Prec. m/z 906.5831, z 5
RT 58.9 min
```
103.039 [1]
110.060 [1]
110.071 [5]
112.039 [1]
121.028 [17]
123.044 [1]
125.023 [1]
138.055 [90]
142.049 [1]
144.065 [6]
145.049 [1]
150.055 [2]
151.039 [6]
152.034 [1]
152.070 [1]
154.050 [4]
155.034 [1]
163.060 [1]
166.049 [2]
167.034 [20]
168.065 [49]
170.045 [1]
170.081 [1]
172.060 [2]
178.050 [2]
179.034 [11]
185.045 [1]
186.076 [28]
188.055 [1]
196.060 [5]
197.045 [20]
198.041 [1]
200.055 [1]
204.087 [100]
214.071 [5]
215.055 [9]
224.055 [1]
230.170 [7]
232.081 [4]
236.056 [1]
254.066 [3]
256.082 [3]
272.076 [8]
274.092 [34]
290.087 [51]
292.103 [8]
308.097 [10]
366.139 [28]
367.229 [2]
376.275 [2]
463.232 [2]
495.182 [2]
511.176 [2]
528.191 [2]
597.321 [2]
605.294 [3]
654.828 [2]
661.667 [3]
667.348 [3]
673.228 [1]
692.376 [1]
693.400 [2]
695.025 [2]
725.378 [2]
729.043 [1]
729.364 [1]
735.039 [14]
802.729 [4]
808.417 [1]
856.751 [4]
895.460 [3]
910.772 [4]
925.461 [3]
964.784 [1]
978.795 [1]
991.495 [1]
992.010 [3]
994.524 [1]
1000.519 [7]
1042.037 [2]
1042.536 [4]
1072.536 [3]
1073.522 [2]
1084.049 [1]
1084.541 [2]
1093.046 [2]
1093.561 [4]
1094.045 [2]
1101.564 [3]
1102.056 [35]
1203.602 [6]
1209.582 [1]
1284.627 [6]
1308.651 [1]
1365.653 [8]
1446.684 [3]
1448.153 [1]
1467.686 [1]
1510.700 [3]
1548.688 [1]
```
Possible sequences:
1. [TMT6plex]-HTEQAEFHVSDN[Glycan:HexNAc4Hex5NeuAc1NeuGc2]K[TMT6plex] with an M+1 precursor (prob. 0.90)
Modified residues: a TMT 6/10/11-plex tag on the N-terminus, an N-glycan of composition HexNAc4Hex5NeuAc1NeuGc2 on N12 and a TMT 6/10/11-plex tag on K13; Theoretical neutral mass: 4526.8742 Da; Explained intensity: 73%; Bonds covered: 9 of 12; Stretches of unproven order: T2-E3, A5-E6, S10-D11
Ions assigned:
110.071: Imm-H
138.055: oxonium HexNAc fragment
144.065: oxonium HexNAc fragment
168.065: oxonium HexNAc-2H2O
186.076: oxonium HexNAc-H2O
204.087: oxonium HexNAc
230.170: cleaved tag
274.092: oxonium NeuAc-H2O
290.087: oxonium NeuGc-H2O
292.103: oxonium NeuAc
308.097: oxonium NeuGc
366.139: oxonium HexHexNAc
367.229: b1+
376.275: y1+
463.232: b6++
528.191: oxonium Hex2HexNAc
597.321: b3+
605.294: b8++
654.828: b9++
667.348: Y0+++
692.376: y4+
725.378: b4+
735.039: Y1+++
802.729: Y2+++
856.751: Y3+++
910.772: Y4+++
925.461: b6+
964.784: Y5+++
1000.519: Y0++
1072.536: b7+
1102.056: Y1++
1203.602: Y2++
1209.582: b8+
1284.627: Y3++
1308.651: b9+
1365.653: Y4++
1446.684: Y5++
1510.700: b11+

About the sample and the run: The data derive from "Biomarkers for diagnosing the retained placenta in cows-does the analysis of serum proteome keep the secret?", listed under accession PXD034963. The analysed material came from Bos taurus. Conditions of this sample: material: serum; time: 12-24 h after calving; mixed groups: retained placenta and physiologic puerperium samples plus pooled internal standard. The protease used was trypsin. Instrument | Q Exactive.